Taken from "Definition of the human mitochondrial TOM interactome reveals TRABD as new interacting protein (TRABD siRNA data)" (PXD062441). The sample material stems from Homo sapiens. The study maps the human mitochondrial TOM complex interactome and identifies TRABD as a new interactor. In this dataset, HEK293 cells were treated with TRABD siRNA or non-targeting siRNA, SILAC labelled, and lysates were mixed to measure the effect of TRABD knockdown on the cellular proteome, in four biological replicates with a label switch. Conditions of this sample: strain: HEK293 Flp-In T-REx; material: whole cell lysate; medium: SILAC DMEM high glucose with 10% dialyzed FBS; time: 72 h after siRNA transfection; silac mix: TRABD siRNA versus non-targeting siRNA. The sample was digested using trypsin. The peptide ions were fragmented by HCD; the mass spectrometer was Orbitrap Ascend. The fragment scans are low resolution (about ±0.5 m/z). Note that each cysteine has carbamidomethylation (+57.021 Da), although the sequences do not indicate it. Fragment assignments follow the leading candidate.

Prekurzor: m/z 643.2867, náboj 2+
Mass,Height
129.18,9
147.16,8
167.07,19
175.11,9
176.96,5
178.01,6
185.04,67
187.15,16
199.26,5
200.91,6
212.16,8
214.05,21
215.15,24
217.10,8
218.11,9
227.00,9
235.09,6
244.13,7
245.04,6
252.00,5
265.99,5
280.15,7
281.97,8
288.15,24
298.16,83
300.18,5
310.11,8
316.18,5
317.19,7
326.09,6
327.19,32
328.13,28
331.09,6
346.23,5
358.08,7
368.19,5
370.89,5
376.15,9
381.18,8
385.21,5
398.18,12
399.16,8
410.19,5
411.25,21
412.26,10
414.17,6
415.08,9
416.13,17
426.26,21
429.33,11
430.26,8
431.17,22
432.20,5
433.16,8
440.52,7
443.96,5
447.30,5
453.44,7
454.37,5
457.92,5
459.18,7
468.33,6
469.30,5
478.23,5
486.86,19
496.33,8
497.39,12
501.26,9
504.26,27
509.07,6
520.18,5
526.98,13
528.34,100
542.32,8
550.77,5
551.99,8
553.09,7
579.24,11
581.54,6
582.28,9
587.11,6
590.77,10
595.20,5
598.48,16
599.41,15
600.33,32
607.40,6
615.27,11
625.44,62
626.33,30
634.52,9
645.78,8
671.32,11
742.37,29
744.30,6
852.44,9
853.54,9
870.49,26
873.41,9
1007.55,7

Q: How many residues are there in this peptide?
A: A total of 10 residues.

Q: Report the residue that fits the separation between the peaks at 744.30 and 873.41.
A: The step is 129.11; glutamate (E) has residue mass 129.04 and matches it.

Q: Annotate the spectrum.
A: y(1) at 185.04, y(2) at 298.16, y(4) at 542.32, y(5) at 671.32, y(6) at 742.37, y(7) at 870.49, y(8) at 1007.55, y(8)^2 at 504.26, b(3) at 416.13, b(5) at 615.27, b(6) at 744.30, b(7) at 873.41, y(1)-H2O at 167.07, y(2)-H2O at 280.15, y(5)-H2O^2 at 327.19, b(3)-H2O at 398.18, parent-H2O^2 at 634.52

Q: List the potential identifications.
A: YDHQAEEDLR(+10.01) [99%]